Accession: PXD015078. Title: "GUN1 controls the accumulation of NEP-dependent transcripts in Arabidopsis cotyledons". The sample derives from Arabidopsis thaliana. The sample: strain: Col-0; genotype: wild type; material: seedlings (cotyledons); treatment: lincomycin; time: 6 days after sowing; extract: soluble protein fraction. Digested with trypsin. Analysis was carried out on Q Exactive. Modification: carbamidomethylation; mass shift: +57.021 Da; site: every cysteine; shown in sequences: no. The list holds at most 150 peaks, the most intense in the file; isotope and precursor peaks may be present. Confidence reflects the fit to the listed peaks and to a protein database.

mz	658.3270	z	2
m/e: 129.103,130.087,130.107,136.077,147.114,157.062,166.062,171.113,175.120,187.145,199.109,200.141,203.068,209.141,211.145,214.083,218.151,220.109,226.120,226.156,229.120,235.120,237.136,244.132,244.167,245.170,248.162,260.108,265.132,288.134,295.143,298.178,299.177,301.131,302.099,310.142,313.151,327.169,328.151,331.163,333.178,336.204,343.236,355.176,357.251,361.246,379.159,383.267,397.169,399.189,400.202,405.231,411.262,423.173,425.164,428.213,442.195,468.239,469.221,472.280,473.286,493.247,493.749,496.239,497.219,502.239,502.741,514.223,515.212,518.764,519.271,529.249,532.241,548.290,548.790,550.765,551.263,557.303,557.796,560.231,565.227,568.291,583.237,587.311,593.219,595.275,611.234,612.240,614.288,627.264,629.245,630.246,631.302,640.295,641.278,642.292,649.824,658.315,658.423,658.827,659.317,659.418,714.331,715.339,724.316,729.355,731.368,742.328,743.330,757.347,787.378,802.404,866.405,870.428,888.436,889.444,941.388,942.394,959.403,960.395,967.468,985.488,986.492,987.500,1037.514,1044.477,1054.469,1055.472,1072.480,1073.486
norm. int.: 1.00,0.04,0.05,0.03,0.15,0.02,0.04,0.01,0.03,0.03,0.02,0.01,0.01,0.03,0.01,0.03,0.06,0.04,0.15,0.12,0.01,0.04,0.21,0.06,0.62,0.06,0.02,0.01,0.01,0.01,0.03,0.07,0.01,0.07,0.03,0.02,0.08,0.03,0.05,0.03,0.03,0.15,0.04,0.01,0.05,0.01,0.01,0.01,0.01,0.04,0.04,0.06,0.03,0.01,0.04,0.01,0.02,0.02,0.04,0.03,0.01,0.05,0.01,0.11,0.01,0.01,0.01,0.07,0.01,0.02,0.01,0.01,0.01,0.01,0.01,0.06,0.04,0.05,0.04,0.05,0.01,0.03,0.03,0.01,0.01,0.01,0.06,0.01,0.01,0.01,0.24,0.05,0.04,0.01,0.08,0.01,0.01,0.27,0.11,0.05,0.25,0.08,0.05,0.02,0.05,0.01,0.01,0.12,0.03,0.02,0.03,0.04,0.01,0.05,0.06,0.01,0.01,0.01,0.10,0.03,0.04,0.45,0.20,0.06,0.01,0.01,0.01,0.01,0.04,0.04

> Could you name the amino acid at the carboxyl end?
Lysine, written K.

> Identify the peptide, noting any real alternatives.
1. SDKPTEADDIPK	0.99

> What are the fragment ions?
129.103 y1-H2O
130.087 y1-NH3
130.107 y1-H2O M+1
147.114 y1
203.068 b2
226.156 y2-H2O
244.167 y2
245.170 y2 M+1
302.099 internal-ADD
310.142 internal-PTE-H2O
313.151 b3-H2O
328.151 internal-PTE
331.163 b3
357.251 y3
399.189 internal-PTEA
428.213 b4
472.280 y4
473.286 y4 M+1
493.247 y9 2+
493.749 y9 2+ M+1
548.290 y10-H2O 2+
548.790 y10-NH3 2+
557.303 y10 2+
587.311 y5
629.245 internal-PTEADD
630.246 internal-PTEADD M+1
640.295 b6-H2O
641.278 b6-NH3
729.355 b7
787.378 y7
870.428 y8-H2O
888.436 y8
889.444 y8 M+1
941.388 b9-H2O
942.394 b9-H2O M+1
959.403 b9
967.468 y9-H2O
985.488 y9
986.492 y9 M+1
987.500 y9 M+2
1054.469 b10-H2O
1055.472 b10-NH3
1072.480 b10
1073.486 b10 M+1

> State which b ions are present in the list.
b2, b3, b4, b7, b9 and b10.

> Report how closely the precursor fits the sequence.
That is an error of +6.9 ppm, since the calculated m/z is 658.3224.

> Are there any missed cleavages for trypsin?
The peptide contains none.